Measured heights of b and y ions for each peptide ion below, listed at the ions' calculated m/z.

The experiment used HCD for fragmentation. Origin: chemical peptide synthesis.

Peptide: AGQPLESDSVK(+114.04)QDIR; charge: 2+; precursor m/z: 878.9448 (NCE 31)
- 750.886: 999 <y12++>
- 1161.586: 569 <y9+>
- 1290.628: 420 <y10+>
- 288.203: 400 <y2+>
- 1500.765: 360 <y12+>
- 959.527: 280 <y7+>
- 773.426: 240 <y5+>
- 1074.554: 210 <y8+>
- 257.124: 170 <b3+>
- 531.289: 150 <y4+>
- 1403.713: 100 <y11+>
- 175.119: 90 <y1+>
- 872.495: 90 <y6+>
- 403.230: 80 <y3+>
- 354.177: 70 <b4+>
- 467.261: 70 <b5+>
- 596.304: 70 <b6+>
- 702.360: 50 <y11++>
- 645.818: 40 <y10++>
- 581.297: 20 <y9++>
- 814.916: 20 <y13++>
- 798.363: 10 <b8+>
- 885.395: 10 <b9+>
- 1469.687: 10 <b13+>

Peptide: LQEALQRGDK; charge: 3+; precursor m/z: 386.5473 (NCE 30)
- 603.321: 999 <y5+>
- 394.225: 829 <y7++>
- 716.405: 829 <y6+>
- 147.113: 809 <y1+>
- 458.746: 699 <y8++>
- 787.442: 689 <y7+>
- 242.150: 410 <b2+>
- 358.706: 370 <y6++>
- 522.775: 360 <y9++>
- 475.262: 260 <y4+>
- 916.485: 160 <y8+>
- 302.164: 110 <y5++>
- 319.161: 110 <y3+>
- 262.140: 80 <y2+>

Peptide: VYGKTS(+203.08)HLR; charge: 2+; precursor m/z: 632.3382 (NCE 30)
- 1001.537: 999 <y7+>
- 816.421: 589 <y5+>
- 501.272: 270 <y7++>
- 263.139: 190 <b2+>
- 715.373: 190 <y4+>
- 582.804: 170 <y8++>

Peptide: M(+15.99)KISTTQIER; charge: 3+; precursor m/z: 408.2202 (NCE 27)
- 417.246: 999 <y3+>
- 545.304: 719 <y4+>
- 304.162: 370 <y2+>
- 175.119: 250 <y1+>
- 646.352: 140 <y5+>
- 389.222: 130 <b3+>
- 577.301: 120 <b5+>
- 276.138: 80 <b2+>
- 678.349: 60 <b6+>
- 209.126: 50 <y3++>
- 476.254: 50 <b4+>
- 323.680: 40 <y5++>
- 806.408: 40 <b7+>
- 273.156: 20 <y4++>
- 339.678: 20 <b6++>
- 289.154: 10 <b5++>
- 403.707: 10 <b7++>
- 747.400: 10 <y6+>

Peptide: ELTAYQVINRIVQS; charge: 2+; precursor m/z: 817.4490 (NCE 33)
- 1056.616: 999 <y9+>
- 829.489: 869 <y7+>
- 928.557: 849 <y8+>
- 1219.679: 719 <y10+>
- 716.405: 470 <y6+>
- 1400.790: 400 <b12+>
- 243.134: 380 <b2+>
- 234.108: 370 <y2+>
- 1290.716: 350 <y11+>
- 344.182: 300 <b3+>
- 1301.721: 250 <b11+>
- 1188.637: 230 <b10+>
- 594.822: 220 <b10++>
- 1391.764: 220 <y12+>
- 602.362: 170 <y5+>
- 415.219: 160 <b4+>
- 805.409: 110 <b7+>
- 333.177: 100 <y3+>
- 578.282: 80 <b5+>
- 706.341: 60 <b6+>
- 106.050: 40 <y1+>

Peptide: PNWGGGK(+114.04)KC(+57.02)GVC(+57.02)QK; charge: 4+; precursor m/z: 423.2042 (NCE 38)
- 435.202: 999 <y3+>
- 212.103: 949 <b2+>
- 751.323: 490 <y6+>
- 591.292: 390 <y5+>
- 589.792: 350 <y9++>
- 147.113: 340 <y1+>
- 618.303: 320 <y10++>
- 879.418: 300 <y7+>
- 275.171: 160 <y2+>
- 561.281: 160 <y8++>
- 440.212: 100 <y7++>
- 534.270: 100 <y4+>
- 569.247: 70 <b6+>
- 646.814: 70 <y11++>
- 398.182: 60 <b3+>
- 455.204: 60 <b4+>
- 739.853: 50 <y12++>
- 374.523: 40 <y8+++>

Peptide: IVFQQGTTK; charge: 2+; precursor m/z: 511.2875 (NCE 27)
- 809.415: 999 <y7+>
- 213.160: 260 <b2+>
- 405.211: 160 <y7++>
- 908.484: 150 <y8+>
- 662.347: 120 <y6+>
- 534.288: 100 <y5+>
- 406.230: 50 <y4+>
- 454.745: 30 <y8++>
- 248.160: 10 <y2+>
- 360.228: 10 <b3+>

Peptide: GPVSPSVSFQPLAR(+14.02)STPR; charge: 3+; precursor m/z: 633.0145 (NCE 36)
- 778.931: 999 <y14++>
- 822.447: 559 <y15++>
- 155.081: 390 <b2+>
- 730.404: 230 <y13++>
- 637.354: 200 <y11++>
- 871.981: 160 <y16++>
- 686.888: 140 <y12++>
- 254.150: 100 <b3+>
- 341.182: 80 <b4+>
- 593.838: 80 <y10++>
- 175.119: 50 <y1+>
- 456.275: 50 <y8++>
- 813.436: 40 <b16++>
- 272.172: 30 <y2+>
- 460.251: 30 <y4+>
- 520.304: 30 <y9++>
- 911.542: 30 <y8+>

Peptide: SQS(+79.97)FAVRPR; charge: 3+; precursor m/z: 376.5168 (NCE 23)
- 456.726: 999 <y7++>
- 373.227: 569 <y6++>
- 216.098: 370 <b2+>
- 299.693: 270 <y5++>
- 264.174: 80 <y4++>
- 272.172: 80 <y2+>
- 175.119: 40 <y1+>
- 214.640: 40 <y3++>
- 428.273: 40 <y3+>
- 383.096: 30 <b3+>
- 520.755: 30 <y8++>